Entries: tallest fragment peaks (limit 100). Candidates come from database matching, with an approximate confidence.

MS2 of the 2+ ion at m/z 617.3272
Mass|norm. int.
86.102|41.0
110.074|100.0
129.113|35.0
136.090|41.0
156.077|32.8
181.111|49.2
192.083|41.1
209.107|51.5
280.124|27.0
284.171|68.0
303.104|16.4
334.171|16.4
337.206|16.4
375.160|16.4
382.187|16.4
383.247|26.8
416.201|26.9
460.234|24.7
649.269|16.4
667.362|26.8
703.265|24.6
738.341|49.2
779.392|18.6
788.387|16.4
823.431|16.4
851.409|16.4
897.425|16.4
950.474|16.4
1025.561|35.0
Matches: {"AHGGIMGNIVHK": "90%"}
Modified residues: none | Calculated mass: 1232.6448 Da | Share of listed intensity explained: 51% | Bonds covered: 4 of 11 | Neutral mass: 1232.640 Da | Order taken from the database: A1-H2, G3-N8, H11-K12
Labelled peaks: 110.074 imm(H), 181.111 a2, 209.107 b2, 284.171 y2, 383.247 y3, 416.201 int IMGN, 738.341 b8, 823.431 a9, 851.409 b9, 950.474 b10, 1025.561 y10

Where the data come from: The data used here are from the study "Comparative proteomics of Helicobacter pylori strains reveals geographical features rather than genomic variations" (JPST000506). Conditions of this sample: organism: Helicobacter pylori. For digestion, trypsin was used.